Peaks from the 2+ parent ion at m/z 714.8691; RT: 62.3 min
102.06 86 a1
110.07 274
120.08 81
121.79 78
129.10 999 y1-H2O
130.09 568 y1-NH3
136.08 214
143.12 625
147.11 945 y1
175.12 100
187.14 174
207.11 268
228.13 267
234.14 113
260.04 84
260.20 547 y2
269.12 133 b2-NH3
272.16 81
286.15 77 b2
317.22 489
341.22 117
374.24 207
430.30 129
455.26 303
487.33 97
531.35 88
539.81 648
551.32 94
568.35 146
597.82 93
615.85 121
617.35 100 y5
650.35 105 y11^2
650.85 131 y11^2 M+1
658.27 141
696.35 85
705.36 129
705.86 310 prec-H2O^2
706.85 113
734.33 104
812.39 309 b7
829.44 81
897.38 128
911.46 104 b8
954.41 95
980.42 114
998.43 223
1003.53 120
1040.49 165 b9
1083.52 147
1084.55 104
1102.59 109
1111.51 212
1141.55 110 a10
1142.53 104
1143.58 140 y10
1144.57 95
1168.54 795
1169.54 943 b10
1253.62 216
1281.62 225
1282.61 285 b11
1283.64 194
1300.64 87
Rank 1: ERPSLNDVEELK - 0.95
Elemental formula: C60H101N17O23
Calculated monoisotopic mass: 1427.7256 Da
Share of listed intensity explained: 42%
Protein's organism: Bacillus atrophaeus
Residues whose order the peaks leave open: P3-D7
Likely interfering peptide: SFDGRGNYTLGIK, charge 2, m/z 714.37; its peaks: 317.22 [y3] | 430.30 [y4] | 531.35 [y5] | 897.38 [b8] | 998.43 [b9] | 1111.51 [b10] | 1281.62 [b12]

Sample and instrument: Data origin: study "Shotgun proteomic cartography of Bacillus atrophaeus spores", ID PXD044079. Species sampled: Bacillus atrophaeus ATCC 9372. Conditions of this sample: strain: ATCC 9372; material: spores; extract: SDS-PAGE single band, trypsin digest. Peptides were generated by digestion with trypsin. Acquisition was done on Q Exactive HF.